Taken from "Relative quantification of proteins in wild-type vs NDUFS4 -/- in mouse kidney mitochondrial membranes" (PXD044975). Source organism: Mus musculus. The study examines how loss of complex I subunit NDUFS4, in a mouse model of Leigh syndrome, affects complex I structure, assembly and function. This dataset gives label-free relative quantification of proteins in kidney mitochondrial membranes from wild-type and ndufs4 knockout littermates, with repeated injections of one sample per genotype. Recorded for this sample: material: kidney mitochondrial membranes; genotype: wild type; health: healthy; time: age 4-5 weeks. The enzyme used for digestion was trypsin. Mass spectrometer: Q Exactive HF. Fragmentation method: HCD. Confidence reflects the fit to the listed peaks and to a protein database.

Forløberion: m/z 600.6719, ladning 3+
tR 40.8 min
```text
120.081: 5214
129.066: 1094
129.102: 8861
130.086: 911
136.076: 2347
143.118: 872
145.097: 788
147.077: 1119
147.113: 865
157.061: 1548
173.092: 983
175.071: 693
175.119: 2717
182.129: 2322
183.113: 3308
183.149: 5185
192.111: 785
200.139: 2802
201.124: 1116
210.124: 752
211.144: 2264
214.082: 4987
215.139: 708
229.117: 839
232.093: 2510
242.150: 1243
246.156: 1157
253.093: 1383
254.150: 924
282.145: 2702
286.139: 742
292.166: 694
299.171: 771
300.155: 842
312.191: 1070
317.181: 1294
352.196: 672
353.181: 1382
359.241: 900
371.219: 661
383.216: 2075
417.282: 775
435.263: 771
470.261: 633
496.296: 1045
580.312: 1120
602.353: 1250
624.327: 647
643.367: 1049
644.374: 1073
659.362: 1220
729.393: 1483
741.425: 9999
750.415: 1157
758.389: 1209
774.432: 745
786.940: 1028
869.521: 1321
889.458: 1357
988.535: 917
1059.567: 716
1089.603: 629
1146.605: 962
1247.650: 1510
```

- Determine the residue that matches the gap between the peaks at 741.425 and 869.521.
  The peaks are 128.096 apart, matching lysine (K) with residue mass 128.095.

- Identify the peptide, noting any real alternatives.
  QVAALDLGYKPGVEAIR [99%]

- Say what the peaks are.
  imm Y at 136.08; y1 at 175.12; a2 at 200.14; b2-H2O at 210.12; internal VAA at 242.15; internal PGV at 254.15; b3-NH3 at 282.15; internal DLG at 286.14; b3 at 299.17; internal ALD at 300.16; b4-H2O at 352.20; b4-NH3 at 353.18; y3 at 359.24; y7++ at 371.22; y8++ at 435.26; b6-H2O at 580.31; y6 at 644.37; y12++ at 659.36; y7 at 741.43; b8-H2O at 750.42; y15++ at 786.94; y8 at 869.52; y10 at 1089.60

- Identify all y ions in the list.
  y1, y3, y6, y7, y8, y10, y12 and y15.